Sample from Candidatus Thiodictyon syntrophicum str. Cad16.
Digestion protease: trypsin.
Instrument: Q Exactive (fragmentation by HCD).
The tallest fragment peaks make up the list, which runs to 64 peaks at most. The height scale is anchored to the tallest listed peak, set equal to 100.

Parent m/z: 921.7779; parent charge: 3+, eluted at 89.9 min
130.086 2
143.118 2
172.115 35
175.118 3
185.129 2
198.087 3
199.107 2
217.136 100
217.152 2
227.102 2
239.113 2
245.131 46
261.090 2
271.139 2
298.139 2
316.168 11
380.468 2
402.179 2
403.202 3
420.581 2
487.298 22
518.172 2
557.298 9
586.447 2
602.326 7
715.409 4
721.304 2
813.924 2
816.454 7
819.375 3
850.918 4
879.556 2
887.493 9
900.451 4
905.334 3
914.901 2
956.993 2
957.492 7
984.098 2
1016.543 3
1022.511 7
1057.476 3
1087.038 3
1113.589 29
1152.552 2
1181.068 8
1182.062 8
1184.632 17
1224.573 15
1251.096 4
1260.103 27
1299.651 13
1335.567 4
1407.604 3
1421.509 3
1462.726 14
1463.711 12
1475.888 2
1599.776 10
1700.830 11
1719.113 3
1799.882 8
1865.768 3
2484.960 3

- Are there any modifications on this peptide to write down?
  Nope.

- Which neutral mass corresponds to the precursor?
  2762.312 Da, from (m/z − 1.00728) × 3.

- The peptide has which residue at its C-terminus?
  R, that is, arginine.

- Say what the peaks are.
  175.12 = y1 | 487.30 = y4 | 602.33 = y5 | 715.41 = y6 | 816.45 = y7 | 887.49 = y8 | 1016.54 = y9 | 1113.59 = y10 | 557.30 = y10++ | 1184.63 = y11 | 1299.65 = y12 | 1462.73 = y13 | 1599.78 = y14 | 1700.83 = y15 | 850.92 = y15++ | 1799.88 = y16 | 900.45 = y16++ | 956.99 = y17++ | 1022.51 = y18++ | 1087.04 = y19++ | 1152.55 = y20++ | 1181.07 = y21++ | 1224.57 = y22++ | 1260.10 = y23++ | 245.13 = b2 | 316.17 = b3 | 403.20 = b4 | 217.14 = a2 | 185.13 = internal IA | 199.11 = internal PE-CO | 227.10 = internal PE | 239.11 = internal TH | 261.09 = internal ME | 298.14 = internal APE | 402.18 = internal THY

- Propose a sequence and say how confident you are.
  MIASGMEMLVTHYDAPEATLDQLAR
ID confidence: almost certain

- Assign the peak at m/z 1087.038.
  The signal at m/z 1087.038 is annotated y19++: the last 19 residues (EMLVTHYDAPEATLDQLAR), charge 2+.

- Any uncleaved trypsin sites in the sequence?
  Zero missed sites.

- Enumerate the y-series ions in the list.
  y1, y4, y5, y6, y7, y8, y9, y10, y11, y12, y13, y14, y15, y16, y17, y18, y19, y20, y21, y22 and y23.

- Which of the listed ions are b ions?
  b2, b3 and b4.